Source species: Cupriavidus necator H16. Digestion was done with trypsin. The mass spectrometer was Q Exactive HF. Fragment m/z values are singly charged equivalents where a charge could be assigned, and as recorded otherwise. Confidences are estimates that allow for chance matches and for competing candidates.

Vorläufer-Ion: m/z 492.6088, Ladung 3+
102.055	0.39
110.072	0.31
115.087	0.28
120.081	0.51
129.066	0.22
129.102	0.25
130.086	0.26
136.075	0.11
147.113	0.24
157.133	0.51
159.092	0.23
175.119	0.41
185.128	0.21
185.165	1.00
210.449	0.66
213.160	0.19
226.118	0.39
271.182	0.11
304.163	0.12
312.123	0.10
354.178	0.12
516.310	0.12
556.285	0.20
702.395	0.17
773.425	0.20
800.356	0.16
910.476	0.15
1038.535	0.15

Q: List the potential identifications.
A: IVPQQHAWVLER, probability 99%

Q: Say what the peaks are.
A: 175.119 = y(1); 304.163 = y(2); 516.310 = y(4); 702.395 = y(5); 773.425 = y(6); 910.476 = y(7); 1038.535 = y(8); 213.160 = b(2); 185.165 = a(2); 354.178 = int(PQQ); 102.055 = imm(E); 110.072 = imm(H); 159.092 = imm(W)

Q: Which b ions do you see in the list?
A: b2.

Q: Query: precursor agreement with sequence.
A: Theoretical m/z = 492.6088, thus error = +0.1 ppm.

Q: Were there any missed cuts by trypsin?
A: No.